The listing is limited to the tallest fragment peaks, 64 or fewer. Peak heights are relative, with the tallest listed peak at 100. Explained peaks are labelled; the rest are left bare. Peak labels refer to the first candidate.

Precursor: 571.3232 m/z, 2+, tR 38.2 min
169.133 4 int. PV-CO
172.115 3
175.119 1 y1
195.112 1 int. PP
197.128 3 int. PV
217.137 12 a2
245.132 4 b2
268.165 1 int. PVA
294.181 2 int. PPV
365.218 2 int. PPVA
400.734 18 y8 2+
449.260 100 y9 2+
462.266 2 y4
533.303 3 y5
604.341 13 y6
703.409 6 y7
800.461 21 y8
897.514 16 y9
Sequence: MLPPVAASSLR
Assignment confidence: high, 99%
Backbone bonds with an ion: 7 of 10; From protein: Kit ligand (KITLG, P21583); Location: 184-194; Observed mass: 1140.632 Da; Stretches of unproven order: M1-L2, S8-L10

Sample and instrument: This sample is of Homo sapiens origin. The fragments were produced by HCD.